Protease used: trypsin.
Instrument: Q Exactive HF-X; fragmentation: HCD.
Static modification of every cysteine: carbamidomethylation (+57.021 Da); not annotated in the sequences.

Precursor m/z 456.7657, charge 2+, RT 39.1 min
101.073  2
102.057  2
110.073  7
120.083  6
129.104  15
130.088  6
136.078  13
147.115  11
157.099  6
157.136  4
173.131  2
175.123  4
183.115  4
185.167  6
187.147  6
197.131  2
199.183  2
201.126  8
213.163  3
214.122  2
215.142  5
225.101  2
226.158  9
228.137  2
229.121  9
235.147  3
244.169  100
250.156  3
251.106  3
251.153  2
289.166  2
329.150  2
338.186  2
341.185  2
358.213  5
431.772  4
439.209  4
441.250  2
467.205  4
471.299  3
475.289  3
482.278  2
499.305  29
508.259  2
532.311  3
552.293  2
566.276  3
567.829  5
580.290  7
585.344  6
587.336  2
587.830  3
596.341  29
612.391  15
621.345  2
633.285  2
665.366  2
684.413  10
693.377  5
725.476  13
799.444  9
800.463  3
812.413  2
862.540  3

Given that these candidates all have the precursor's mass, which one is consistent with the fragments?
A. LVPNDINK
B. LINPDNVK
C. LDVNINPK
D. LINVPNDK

Best fit: C
Looking at matched b and y ions, we get 3 for A, 2 for B, 8 for C and 2 for D.

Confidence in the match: 0.99
Annotation: 147.115 [y1], 244.169 [y2], 358.213 [y3], 471.299 [y4], 585.344 [y5], 684.413 [y6], 799.444 [y7], 229.121 [b2], 129.104 [y1-H2O], 130.088 [y1-NH3], 226.158 [y2-H2O], 341.185 [y3-NH3], 201.126 [a2], 329.150 [DVN internal], 441.250 [VNIN internal]